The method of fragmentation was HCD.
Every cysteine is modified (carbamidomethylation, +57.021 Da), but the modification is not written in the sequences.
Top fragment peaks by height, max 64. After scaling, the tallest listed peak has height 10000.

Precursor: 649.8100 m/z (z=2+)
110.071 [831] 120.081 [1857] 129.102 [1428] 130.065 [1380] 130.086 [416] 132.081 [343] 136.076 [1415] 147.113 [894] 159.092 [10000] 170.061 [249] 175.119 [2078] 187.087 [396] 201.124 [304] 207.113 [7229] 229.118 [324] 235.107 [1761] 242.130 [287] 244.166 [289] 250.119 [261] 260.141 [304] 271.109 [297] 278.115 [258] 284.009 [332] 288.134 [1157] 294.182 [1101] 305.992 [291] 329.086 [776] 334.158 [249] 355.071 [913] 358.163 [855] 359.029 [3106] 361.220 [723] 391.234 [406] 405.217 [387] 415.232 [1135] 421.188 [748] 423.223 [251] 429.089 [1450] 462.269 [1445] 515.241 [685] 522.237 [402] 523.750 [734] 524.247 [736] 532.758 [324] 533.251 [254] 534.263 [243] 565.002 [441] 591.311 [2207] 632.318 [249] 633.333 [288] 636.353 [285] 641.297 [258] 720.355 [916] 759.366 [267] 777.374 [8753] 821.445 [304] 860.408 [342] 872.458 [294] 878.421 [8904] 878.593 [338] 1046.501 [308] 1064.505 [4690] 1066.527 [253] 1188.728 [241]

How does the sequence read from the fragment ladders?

At charge 2+, a precursor m/z of 649.8100 gives a neutral mass of 1297.605 Da.

The y series is read from the C-terminus and starts from water plus a proton (19.018):
y1 175.119: +156.101 = R
y3 361.220: +186.101 = tentatively S + V, order unknown
y4 462.269: +101.049 = T
y5 591.311: +129.042 = E
y6 720.355: +129.044 = E
y7 777.374: +57.019 = G
y8 878.421: +101.047 = T
y9 1064.505: +186.084 = W
Beyond the last y ion, up to the whole peptide (MH+): 234.11 = tentatively A + Y, or F + S, or H + P, order unknown

b series, N-terminal end first, starting from the mass of a proton (1.007):
b2 235.107: +234.100 = tentatively A + Y, or F + S, or H + P, order unknown
b3 421.188: +186.081 = W
b4 522.237: +101.049 = T

So far the sequence reads <gap 234.100>WTGEET<gap 186.101>R, with masses in place of the unread parts.

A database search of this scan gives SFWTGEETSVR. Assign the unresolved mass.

- SF: calculated 234.100, observed 234.100
- SV: calculated 186.100, observed 186.101
Total: 1297.594 Da calculated, 1297.605 Da from the precursor.

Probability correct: 0.90
Fragment ions:
y1 +R: 175.119
y3 +SV: 361.220
y4 +T: 462.269
y5 +E: 591.311
y6 +E: 720.355
y7 +G: 777.374
y8 +T: 878.421
y9 +W: 1064.505
y9^2+: 532.758
b2 +SF: 235.107
b3 +W: 421.188
b4 +T: 522.237
y7-H2O: 759.366
y8-H2O: 860.408
y9-H2O: 1046.501
y9-H2O^2+: 523.750
y9-NH3^2+: 524.247
a2: 207.113
precursor-NH3^2+: 641.297
int. WT-CO: 260.141
int. WT: 288.134
int. FW: 334.158
imm F: 120.081
imm W: 159.092